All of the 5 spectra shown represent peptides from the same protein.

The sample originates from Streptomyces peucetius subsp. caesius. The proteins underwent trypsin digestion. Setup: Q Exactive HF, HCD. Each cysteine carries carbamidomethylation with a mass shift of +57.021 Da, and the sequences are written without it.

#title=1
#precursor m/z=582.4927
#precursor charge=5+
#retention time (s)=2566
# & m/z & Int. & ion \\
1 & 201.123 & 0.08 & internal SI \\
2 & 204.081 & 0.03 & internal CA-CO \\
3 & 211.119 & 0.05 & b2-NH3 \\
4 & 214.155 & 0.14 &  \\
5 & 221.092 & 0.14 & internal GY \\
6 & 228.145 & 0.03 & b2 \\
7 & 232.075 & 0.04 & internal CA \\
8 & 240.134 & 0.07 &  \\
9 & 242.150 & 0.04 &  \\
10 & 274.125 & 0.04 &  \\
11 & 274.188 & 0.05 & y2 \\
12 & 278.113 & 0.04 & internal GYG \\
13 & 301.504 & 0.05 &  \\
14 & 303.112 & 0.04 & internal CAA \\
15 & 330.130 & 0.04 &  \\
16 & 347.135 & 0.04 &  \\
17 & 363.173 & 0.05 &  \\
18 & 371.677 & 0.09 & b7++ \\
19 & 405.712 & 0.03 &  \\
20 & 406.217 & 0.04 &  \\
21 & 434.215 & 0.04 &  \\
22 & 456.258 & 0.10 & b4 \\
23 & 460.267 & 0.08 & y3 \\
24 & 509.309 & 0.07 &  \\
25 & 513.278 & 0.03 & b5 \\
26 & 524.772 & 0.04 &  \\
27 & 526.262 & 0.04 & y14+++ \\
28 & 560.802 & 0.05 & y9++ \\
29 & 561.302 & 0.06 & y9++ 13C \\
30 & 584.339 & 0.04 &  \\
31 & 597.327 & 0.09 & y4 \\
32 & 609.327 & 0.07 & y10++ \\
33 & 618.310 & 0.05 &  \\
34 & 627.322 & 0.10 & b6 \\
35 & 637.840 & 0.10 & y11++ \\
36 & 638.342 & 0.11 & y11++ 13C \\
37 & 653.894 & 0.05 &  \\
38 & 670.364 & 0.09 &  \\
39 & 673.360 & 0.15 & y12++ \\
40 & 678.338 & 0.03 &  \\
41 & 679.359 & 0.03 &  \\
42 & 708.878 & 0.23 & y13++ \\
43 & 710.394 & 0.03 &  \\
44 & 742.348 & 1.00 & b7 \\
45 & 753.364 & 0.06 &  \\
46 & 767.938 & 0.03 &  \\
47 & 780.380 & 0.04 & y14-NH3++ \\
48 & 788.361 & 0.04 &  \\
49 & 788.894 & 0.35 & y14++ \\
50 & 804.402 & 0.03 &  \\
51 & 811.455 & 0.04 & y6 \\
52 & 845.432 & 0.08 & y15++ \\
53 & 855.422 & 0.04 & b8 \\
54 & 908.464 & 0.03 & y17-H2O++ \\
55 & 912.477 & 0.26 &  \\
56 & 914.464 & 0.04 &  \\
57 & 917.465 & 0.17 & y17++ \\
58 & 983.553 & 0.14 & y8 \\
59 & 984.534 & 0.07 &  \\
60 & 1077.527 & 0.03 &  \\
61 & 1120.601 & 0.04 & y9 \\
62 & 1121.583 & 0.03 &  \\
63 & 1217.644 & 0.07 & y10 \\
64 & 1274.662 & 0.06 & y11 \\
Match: ARVEGNDIGYGSICAAGPHATTLHWVR
How sure: 99%
Could also be: none

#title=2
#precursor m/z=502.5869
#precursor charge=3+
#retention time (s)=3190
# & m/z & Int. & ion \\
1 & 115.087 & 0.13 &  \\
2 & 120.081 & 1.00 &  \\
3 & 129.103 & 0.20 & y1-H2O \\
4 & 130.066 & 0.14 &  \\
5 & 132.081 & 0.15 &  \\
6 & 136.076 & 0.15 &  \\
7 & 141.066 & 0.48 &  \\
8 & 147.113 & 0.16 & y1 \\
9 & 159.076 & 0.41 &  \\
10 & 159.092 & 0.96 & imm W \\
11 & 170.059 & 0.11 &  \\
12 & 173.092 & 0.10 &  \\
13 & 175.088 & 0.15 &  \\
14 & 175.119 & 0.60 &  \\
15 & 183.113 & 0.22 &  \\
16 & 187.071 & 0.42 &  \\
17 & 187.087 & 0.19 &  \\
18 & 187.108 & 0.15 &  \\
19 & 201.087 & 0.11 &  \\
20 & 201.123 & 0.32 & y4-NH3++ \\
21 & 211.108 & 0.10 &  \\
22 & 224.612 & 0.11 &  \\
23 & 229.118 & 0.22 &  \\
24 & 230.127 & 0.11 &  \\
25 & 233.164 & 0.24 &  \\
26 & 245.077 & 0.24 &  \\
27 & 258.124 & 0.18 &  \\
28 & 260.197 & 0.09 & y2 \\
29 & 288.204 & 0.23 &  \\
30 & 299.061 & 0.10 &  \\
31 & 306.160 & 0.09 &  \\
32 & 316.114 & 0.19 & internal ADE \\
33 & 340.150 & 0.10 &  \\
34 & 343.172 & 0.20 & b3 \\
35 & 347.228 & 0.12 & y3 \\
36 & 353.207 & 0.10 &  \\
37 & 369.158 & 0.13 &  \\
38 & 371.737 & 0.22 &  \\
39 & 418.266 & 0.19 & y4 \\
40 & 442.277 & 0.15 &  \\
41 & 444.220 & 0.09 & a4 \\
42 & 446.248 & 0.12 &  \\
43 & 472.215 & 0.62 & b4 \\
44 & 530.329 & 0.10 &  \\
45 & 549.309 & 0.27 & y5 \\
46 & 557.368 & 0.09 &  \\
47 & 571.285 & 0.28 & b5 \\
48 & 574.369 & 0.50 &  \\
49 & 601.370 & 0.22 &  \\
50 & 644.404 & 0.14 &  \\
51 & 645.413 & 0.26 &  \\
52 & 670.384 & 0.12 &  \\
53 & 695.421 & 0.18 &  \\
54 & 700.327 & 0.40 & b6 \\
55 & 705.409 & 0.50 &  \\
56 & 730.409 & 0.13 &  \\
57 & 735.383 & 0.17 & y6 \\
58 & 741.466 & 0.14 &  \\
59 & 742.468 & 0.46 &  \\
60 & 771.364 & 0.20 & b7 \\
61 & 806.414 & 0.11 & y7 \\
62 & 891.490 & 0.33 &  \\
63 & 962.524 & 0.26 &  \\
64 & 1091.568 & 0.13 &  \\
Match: RADEVEAWMASLK
How sure: 99%
Could also be: none

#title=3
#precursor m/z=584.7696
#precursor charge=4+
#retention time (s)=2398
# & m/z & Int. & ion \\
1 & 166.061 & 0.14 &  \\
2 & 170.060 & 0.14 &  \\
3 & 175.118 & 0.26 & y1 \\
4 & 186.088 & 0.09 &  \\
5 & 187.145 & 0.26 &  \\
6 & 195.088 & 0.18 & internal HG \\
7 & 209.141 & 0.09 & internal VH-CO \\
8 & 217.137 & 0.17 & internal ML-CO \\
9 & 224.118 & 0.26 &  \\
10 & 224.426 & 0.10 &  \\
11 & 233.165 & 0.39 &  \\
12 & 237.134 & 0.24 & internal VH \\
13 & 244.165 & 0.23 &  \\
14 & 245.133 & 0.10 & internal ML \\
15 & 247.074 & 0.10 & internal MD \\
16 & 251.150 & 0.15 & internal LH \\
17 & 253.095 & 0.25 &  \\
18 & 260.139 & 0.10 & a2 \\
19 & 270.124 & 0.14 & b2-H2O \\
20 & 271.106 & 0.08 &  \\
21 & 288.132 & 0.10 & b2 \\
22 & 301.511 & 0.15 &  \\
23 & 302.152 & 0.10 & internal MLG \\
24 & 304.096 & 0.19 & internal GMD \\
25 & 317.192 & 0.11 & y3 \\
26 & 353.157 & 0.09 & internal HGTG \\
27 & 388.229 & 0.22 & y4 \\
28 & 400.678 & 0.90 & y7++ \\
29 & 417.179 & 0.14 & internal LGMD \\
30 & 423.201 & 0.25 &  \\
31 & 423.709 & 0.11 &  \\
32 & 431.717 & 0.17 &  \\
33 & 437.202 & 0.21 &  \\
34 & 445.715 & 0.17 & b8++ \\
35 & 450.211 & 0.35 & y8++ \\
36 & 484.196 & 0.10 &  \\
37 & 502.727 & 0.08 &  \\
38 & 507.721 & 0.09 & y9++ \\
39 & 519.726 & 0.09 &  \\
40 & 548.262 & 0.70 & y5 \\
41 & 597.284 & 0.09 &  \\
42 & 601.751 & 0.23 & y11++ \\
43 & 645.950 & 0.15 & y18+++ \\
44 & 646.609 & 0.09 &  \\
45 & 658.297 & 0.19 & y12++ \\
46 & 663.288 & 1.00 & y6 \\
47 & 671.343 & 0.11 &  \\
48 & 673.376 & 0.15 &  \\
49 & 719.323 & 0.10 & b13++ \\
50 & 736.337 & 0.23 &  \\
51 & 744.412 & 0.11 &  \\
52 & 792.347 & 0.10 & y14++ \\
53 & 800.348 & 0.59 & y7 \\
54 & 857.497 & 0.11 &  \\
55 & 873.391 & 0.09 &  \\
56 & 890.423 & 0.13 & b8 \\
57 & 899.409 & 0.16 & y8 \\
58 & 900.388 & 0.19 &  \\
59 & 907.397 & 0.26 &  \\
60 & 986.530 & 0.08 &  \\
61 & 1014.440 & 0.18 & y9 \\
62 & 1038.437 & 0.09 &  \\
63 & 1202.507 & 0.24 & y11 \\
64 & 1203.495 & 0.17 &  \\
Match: WTLHGTGHMLGMDVHDCAAAR
How sure: 99%
Could also be: none

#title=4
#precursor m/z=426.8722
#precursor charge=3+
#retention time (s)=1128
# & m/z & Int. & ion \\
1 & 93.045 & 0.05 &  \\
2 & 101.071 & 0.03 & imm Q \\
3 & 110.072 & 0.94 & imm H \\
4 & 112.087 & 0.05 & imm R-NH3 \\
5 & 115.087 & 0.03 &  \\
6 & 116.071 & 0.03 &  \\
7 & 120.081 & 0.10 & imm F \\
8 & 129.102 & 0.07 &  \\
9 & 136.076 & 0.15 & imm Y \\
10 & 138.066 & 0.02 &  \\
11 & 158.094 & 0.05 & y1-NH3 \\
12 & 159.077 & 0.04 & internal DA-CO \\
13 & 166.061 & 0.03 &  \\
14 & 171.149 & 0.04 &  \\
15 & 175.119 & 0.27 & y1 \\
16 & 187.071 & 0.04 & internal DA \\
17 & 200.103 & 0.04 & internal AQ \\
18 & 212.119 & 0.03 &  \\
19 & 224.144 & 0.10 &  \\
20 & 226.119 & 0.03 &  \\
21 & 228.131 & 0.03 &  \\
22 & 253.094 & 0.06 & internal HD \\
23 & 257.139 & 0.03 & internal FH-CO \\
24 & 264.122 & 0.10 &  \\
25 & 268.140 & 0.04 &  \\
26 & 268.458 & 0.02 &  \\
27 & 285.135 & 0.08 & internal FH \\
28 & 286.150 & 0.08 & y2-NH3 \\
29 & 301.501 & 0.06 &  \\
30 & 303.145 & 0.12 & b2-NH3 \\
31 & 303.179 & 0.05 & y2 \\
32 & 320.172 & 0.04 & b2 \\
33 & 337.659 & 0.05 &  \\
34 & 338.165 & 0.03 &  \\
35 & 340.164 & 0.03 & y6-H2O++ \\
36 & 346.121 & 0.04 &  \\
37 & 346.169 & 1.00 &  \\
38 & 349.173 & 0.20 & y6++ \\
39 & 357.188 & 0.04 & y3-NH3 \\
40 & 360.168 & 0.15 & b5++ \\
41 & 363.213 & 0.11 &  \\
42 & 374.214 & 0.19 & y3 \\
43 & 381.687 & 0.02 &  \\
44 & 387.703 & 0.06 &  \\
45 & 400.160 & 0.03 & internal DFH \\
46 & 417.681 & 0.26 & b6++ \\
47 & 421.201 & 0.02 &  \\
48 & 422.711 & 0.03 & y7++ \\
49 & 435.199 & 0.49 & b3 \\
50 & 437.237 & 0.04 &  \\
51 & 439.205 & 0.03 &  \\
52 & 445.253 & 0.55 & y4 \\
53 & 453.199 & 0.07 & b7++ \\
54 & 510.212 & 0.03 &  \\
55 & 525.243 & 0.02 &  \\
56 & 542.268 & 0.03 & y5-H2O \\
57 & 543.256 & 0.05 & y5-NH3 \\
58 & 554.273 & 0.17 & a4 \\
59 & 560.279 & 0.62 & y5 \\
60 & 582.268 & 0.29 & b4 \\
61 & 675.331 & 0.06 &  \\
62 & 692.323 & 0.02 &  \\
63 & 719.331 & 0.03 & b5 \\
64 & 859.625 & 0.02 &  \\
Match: YRDFHDAAQR
How sure: 99%
Could also be: none

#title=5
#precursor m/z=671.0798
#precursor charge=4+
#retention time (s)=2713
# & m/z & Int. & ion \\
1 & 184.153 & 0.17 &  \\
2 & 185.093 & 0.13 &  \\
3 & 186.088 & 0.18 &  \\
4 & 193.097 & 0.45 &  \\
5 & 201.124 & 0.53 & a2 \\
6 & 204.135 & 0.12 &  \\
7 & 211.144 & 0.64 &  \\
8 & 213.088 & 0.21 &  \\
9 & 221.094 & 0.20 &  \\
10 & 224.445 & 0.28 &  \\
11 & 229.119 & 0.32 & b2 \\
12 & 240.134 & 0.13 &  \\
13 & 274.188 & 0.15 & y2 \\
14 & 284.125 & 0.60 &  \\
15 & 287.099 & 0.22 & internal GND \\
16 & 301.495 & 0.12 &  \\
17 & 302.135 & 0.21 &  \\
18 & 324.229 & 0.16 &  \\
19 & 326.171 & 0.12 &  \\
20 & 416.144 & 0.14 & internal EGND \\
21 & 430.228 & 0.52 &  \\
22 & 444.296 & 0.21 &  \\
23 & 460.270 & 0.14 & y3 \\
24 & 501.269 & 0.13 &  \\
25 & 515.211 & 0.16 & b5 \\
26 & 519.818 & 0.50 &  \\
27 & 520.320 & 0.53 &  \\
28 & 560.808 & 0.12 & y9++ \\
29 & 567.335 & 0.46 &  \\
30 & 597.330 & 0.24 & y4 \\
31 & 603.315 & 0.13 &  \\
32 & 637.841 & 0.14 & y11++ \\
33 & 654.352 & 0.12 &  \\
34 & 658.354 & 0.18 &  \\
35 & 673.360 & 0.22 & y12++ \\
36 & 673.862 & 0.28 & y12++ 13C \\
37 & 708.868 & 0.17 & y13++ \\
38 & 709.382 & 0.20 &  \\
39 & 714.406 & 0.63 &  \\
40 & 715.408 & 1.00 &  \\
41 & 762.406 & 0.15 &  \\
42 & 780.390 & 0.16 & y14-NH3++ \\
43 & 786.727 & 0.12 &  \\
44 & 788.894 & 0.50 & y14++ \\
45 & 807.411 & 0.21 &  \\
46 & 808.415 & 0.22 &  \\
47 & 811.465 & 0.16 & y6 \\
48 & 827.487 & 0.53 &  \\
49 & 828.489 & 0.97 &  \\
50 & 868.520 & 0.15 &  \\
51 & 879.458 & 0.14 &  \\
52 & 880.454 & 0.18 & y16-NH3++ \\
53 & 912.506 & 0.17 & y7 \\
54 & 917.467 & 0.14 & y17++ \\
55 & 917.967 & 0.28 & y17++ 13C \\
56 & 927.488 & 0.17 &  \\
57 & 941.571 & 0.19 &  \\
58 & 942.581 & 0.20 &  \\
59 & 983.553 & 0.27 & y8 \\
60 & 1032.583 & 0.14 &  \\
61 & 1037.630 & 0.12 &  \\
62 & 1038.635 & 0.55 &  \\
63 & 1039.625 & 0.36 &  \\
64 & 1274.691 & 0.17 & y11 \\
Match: VEGNDIGYGSICAAGPHATTLHWVR
How sure: 99%
Could also be: none
Another precursor seems to contribute: VSDPIIFGHVVR (2+, m/z 669.88): b3 302.135, y5 567.335, y6 714.406, y7 827.487, y9 1037.630

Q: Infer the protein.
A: Xaa-Pro aminopeptidase (OGH68_18235, A0ABY6IHQ5).

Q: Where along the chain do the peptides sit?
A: ARVEGNDIGYGSICAAGPHATTLHWVR (260-286), VEGNDIGYGSICAAGPHATTLHWVR (262-286), YRDFHDAAQR (351-360), WTLHGTGHMLGMDVHDCAAAR (388-408), RADEVEAWMASLK (470-482).

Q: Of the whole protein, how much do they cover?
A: 71/485 residues (15%).